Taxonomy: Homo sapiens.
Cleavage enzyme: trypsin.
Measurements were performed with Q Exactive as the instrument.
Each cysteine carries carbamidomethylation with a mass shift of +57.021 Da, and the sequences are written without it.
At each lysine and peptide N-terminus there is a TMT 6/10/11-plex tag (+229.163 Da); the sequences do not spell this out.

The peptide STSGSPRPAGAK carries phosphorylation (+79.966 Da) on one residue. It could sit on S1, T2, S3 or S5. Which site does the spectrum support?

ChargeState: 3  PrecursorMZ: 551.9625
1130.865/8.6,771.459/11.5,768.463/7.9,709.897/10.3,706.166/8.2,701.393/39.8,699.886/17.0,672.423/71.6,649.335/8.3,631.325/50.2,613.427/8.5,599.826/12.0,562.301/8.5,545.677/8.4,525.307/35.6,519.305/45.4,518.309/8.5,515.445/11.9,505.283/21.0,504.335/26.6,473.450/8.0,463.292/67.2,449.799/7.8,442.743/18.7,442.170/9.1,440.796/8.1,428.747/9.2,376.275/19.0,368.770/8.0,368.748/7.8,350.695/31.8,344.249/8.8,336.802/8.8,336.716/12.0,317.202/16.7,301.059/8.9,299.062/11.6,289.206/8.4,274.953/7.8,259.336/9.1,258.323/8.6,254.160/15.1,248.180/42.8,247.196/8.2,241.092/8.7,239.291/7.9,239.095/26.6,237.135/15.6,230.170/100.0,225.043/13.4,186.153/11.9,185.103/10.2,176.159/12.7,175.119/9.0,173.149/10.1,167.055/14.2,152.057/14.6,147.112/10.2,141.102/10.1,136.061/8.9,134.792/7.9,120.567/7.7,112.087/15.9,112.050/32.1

S5 carries the modification: STSGS(ph)PRPAGAK. Modification at S5 explains b3 at 505.283 and b4 at 562.301; modification at S3 does not. Evidence: b3 at 505.283 and b4 at 562.301. Fits S5. Does not fit T2. Ion evidence (b1 at 317.202, b3 at 505.283 and b4 at 562.301) fits S5, not S1.

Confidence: 99%
Labelled peaks: 112.087 -> imm R-NH3 | 230.170 -> cleaved tag | 289.206 -> a1 | 317.202 -> b1 | 336.716 -> y5++ | 376.275 -> y1 | 442.743 -> b7-H3PO4++ | 463.292 -> y7++ | 504.335 -> y3 | 505.283 -> b3 | 519.305 -> parent-H3PO4+++ | 562.301 -> b4 | 631.325 -> b5-H3PO4 | 672.423 -> y5